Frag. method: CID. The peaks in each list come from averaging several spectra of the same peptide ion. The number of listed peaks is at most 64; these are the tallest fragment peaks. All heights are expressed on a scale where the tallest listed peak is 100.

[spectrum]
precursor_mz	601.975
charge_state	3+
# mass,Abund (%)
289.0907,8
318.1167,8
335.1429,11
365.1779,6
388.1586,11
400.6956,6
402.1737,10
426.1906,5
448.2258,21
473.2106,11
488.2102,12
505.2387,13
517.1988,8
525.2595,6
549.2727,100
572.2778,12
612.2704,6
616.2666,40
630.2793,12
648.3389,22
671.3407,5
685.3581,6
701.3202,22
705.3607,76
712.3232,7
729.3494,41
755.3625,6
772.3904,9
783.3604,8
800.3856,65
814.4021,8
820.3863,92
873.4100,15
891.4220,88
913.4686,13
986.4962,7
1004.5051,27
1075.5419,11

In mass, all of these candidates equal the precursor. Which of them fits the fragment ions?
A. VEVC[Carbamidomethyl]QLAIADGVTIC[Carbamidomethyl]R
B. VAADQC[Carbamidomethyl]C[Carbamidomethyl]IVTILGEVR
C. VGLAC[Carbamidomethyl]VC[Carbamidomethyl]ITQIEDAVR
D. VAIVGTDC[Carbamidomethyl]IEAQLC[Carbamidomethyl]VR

(A)

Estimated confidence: 0.99
Fragment assignments: C[Carbamidomethyl]Q internal at 289.0907 | y2-NH3 at 318.1167 | y2 at 335.1429 | VC[Carbamidomethyl]Q internal at 388.1586 | C[Carbamidomethyl]QL internal at 402.1737 | y3 at 448.2258 | C[Carbamidomethyl]QLA internal at 473.2106 | b4 at 488.2102 | EVC[Carbamidomethyl]Q internal at 517.1988 | y4 at 549.2727 | b5 at 616.2666 | y5 at 648.3389 | y6 at 705.3607 | b6-NH3 at 712.3232 | b6 at 729.3494 | a7 at 772.3904 | b7-NH3 at 783.3604 | b7 at 800.3856 | y7 at 820.3863 | y8-H2O at 873.4100 | y8 at 891.4220 | b8 at 913.4686 | y9-H2O at 986.4962 | y9 at 1004.5051 | y10 at 1075.5419